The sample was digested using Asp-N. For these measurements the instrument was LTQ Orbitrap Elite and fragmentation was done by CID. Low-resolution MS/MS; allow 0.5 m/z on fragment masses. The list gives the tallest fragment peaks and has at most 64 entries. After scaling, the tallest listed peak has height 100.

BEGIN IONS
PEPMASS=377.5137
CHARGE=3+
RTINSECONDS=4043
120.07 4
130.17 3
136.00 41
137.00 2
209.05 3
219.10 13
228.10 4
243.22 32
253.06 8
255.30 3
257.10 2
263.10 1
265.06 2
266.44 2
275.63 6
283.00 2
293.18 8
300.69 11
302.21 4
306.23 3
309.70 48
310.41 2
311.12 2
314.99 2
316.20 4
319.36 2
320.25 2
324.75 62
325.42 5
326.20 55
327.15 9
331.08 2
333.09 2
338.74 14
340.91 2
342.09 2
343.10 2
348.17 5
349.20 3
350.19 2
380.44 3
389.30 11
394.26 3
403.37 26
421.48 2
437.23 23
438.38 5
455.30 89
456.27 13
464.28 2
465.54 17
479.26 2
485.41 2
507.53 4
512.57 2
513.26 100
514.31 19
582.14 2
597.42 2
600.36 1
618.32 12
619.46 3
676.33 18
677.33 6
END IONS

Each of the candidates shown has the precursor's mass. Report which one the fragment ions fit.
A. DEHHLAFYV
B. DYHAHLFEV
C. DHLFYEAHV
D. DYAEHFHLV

C fits best. The counts of b and y ions that match are 2 for A, 3 for B, 14 for C and 4 for D.

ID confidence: secure, 99%
Fragment annotation:
| m/z | ion |
|---|---|
| 255.30 | y2 |
| 326.20 | y3 |
| 455.30 | y4 |
| 228.10 | y4++ |
| 618.32 | y5 |
| 309.70 | y5++ |
| 253.06 | b2 |
| 513.26 | b4 |
| 257.10 | b4++ |
| 676.33 | b5 |
| 403.37 | b6++ |
| 437.23 | y4-H2O |
| 219.10 | y4-H2O++ |
| 300.69 | y5-H2O++ |
| 348.17 | b3-H2O |
| 338.74 | b5++ or b8+++ |
| 120.07 | Imm-F |
| 136.00 | Imm-Y |
| 438.38 | y4-H2O 13C |
| 456.27 | y4 13C |
| 514.31 | b4 13C |
| 619.46 | y5 13C |
| 677.33 | b5 13C |